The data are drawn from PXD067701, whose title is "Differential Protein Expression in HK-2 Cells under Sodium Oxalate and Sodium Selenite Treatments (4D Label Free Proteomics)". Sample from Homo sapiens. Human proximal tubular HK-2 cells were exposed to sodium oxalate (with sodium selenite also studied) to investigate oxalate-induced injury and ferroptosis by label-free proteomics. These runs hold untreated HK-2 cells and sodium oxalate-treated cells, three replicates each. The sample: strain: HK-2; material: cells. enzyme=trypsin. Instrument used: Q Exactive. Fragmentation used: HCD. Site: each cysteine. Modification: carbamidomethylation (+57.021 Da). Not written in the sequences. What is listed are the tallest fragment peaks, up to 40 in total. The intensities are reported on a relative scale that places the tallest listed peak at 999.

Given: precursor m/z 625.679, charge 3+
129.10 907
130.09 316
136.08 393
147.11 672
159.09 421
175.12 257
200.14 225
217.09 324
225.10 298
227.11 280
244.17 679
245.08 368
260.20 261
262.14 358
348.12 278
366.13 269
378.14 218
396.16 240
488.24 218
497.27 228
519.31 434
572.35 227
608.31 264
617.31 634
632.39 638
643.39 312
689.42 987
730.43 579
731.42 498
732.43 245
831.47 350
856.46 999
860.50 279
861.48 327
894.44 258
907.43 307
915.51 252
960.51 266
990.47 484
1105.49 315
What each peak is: y1 +K 147.11, y2 +P 244.17, y6 572.35, y7 +A 643.39, y8 +S 730.43, y9 +T 831.47, y10 +E 960.51, b5 519.31, b6 +L 632.39, b7 +G 689.42, b9 +PE 915.51, y1-18 129.10, y1-17 130.09, b12-17^2 608.31, b18-17^2 856.46
Best hit: RPPPALGPEETSASAGLPK
Reliability: very strong, 99%
Other possibilities: n/a
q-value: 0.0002 | Taxon: Homo sapiens | Neutral mass: 1874.015 Da | Peptide ends: one end was not made by the enzyme | Order not shown by the fragments: R1-A5, P8-E9, S14-L17